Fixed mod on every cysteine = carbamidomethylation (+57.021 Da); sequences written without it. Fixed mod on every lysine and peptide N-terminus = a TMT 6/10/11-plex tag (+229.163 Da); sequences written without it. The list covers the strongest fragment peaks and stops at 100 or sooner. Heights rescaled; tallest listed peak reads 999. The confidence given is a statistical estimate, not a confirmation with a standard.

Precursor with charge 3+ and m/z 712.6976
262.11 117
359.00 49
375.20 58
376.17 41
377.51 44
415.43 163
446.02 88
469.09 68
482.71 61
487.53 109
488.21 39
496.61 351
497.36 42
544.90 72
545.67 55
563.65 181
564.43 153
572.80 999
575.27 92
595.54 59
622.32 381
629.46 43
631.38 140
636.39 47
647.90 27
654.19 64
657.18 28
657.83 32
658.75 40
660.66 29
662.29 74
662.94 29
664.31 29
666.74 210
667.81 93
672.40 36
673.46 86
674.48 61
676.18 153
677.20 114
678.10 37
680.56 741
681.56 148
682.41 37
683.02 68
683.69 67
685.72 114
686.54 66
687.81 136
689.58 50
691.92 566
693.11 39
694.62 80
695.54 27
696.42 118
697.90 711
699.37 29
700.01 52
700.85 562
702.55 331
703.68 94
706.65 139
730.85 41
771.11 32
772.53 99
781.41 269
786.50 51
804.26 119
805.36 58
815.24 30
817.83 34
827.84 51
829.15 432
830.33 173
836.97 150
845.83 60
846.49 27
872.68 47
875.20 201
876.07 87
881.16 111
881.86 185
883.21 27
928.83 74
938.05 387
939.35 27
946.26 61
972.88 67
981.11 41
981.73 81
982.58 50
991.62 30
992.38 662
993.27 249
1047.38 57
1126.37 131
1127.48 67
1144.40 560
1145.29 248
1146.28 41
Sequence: EPSGTAGYPTAAQTEALSR [99%]
Modified residues: only the fixed ones
Elemental formula: C88[13C]4H147N24[15N]O33
Monoisotopic mass: 2135.0698 Da
Precursor error: +0.6 ppm
Cleavages seen: 13 of 18
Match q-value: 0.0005
Order not shown by the fragments: P2-G7
Assigned peaks:
y2: 262.11
b1: 359.00
y3: 375.20
y4: 446.02
b8++: 496.61
y11-H2O++: 563.65
y11++: 572.80
y5: 575.27
b11-H2O++: 622.32
b11++: 631.38
y12++: 654.19
b12++: 666.74
y6: 676.18
p-H2O+++: 706.65
b14++: 781.41
y7: 804.26
y7 isotope: 805.36
b7: 829.15
b7 isotope: 830.33
b15-H2O++: 836.97
y8: 875.20
y8 isotope: 876.07
b16++: 881.86
b17++: 938.05
y9: 946.26
b18++: 981.73
b8: 992.38
b8 isotope: 993.27
y10: 1047.38
y11: 1144.40
y11 isotope: 1145.29

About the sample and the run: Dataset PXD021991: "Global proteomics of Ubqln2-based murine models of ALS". Species in the dataset: Homo sapiens and Mus musculus. Sample conditions: material: hippocampus; tmt channels: Ubqln2 knockout and wild type littermates mixed; method: TMT10-plex SPS-MS3, Orbitrap Fusion; fraction: 7. The protease used was trypsin. MS/MS fragmentation: CID. Fragments were measured at unit resolution, so match them within 0.5 m/z.